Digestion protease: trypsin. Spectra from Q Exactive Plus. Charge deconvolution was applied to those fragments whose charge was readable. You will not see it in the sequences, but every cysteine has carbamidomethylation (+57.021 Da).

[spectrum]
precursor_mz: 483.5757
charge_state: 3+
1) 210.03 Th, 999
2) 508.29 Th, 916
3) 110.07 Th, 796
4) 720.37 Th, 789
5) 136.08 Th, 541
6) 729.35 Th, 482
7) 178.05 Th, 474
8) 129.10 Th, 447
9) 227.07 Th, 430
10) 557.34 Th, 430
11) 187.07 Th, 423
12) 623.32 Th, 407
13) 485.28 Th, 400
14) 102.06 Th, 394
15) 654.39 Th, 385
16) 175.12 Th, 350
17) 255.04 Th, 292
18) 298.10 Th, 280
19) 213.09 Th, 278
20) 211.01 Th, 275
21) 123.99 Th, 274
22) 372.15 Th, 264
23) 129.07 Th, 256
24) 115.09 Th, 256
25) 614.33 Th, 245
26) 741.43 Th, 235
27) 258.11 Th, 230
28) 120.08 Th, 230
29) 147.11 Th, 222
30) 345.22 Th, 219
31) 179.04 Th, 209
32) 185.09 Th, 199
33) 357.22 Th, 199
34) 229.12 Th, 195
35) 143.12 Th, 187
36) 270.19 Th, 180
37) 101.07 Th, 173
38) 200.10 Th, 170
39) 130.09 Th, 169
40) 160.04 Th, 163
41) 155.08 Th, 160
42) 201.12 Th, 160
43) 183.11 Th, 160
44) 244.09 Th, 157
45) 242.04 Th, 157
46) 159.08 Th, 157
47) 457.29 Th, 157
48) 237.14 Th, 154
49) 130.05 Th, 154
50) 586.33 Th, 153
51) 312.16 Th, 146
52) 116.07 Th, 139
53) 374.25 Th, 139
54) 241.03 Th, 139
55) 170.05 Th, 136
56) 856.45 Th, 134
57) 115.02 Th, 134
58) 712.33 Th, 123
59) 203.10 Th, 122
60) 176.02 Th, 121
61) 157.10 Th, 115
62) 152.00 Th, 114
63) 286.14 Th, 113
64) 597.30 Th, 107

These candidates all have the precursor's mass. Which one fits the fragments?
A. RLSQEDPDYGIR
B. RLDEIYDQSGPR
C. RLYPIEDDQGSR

A fits best. Matched b and y fragment ions: 10 for A, 2 for B and 2 for C.

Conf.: very high, 99%
Identified fragments:
101.07 → imm Q
102.06 → imm E
136.08 → imm Y
175.12 → y1
270.19 → b2
345.22 → y3
357.22 → b3
457.29 → a4
485.28 → b4
508.29 → y4
586.33 → a5
597.30 → b5-NH3
614.33 → b5
623.32 → y5
712.33 → b6-NH3
720.37 → y6
729.35 → b6